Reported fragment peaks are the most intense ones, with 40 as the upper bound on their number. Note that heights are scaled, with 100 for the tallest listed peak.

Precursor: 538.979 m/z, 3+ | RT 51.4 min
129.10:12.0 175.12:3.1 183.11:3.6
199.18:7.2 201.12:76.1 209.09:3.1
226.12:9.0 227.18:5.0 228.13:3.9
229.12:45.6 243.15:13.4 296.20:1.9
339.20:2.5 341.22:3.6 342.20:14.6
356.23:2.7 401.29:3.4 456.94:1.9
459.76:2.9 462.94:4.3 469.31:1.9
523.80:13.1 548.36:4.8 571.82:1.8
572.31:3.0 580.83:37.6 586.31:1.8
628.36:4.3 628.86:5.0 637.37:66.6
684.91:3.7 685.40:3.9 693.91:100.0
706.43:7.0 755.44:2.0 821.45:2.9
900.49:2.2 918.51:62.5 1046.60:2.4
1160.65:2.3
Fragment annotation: y1 +R 175.12 | y3 +LL 401.29 | y4 +F 548.36 | y6 +GT 706.43 | y7 +D 821.45 | y8 +P 918.51 | y8++ 459.76 | y9 +K 1046.60 | y9++ 523.80 | y10 +N 1160.65 | y10++ 580.83 | y11++ +I 637.37 | y12++ +L 693.91 | y12+++ 462.94 | b2 +DL 229.12 | b3 +L 342.20 | y8-H2O 900.49 | y10-H2O++ 571.82 | y10-NH3++ 572.31 | y11-H2O++ 628.36 | y11-NH3++ 628.86 | y12-H2O++ 684.91 | y12-NH3++ 685.40 | a2 201.12 | LL-CO internal 199.18 | LL internal 227.18 | IN internal 228.13 | NK internal 243.15 | LIN internal 341.22 | INK internal 356.23 | LINK internal 469.31
ID: DLLINKPDGTFLLR [99%]
Formula: C74H123N19O21
Calculated monoisotopic mass: 1613.9141 Da
Observed mass: 1613.915 Da

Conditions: Taxonomy: Homo sapiens. Peptides were fragmented with HCD.